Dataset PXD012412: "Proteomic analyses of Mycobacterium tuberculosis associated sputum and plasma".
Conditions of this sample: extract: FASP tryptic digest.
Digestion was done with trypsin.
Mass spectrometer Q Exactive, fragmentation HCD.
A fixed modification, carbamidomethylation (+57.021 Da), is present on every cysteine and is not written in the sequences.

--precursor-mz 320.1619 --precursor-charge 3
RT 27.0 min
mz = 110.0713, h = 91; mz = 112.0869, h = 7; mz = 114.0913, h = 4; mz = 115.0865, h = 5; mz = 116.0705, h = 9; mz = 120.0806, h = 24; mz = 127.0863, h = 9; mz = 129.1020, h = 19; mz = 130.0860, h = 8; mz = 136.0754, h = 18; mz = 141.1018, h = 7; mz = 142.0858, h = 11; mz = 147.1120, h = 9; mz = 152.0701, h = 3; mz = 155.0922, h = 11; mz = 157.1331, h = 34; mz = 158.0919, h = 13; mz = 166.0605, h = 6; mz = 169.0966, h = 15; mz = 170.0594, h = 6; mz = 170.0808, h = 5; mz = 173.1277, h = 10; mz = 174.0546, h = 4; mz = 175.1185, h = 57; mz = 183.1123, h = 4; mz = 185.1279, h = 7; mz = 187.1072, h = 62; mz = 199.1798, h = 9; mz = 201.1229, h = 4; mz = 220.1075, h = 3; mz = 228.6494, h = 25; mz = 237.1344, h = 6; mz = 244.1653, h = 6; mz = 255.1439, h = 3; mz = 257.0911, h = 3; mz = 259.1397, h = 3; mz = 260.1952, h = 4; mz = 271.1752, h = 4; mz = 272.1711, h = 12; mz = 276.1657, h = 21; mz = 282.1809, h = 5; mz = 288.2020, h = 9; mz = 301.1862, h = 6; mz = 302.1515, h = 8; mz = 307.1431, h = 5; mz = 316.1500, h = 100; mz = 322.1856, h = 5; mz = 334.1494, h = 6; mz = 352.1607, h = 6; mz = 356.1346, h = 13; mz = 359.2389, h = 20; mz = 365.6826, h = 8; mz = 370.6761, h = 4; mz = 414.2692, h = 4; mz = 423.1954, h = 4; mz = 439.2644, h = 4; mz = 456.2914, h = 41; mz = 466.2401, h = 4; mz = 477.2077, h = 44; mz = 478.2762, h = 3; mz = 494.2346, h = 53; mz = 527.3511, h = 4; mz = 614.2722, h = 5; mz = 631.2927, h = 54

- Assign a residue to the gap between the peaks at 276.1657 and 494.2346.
  Measured gap 218.0689 versus residue mass 218.0691: a match to tryptophan (W) with dioxidation.

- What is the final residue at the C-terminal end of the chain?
  That is arginine (R).

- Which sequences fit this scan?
  IDVHW(+31.99)TR
Certainty: 90%
Competing matches: none close

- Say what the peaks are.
  y4 2+ at 316.1500, imm H at 110.0713, y1 at 175.1185, y4 at 631.2927, y3 at 494.2346, y3-NH3 at 477.2077, y2 at 276.1657, y1-NH3 at 158.0919, internal-HW(+31.99) at 356.1346, y5 2+ at 365.6826, imm R-NH3 at 112.0869, internal-VH at 237.1344, internal-DVH at 352.1607, y4-H2O 2+ at 307.1431, y4-NH3 at 614.2722, y6 2+ at 423.1954, a2 at 201.1229, y2-NH3 at 259.1397

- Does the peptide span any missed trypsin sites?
  None were missed.

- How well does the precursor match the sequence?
  By calculation the m/z is 320.1629, which means an error of -3.1 ppm.

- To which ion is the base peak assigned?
  The ion at m/z 316.1500 is y4 2+, corresponding to the last 4 residues (HWTR), charge 2+.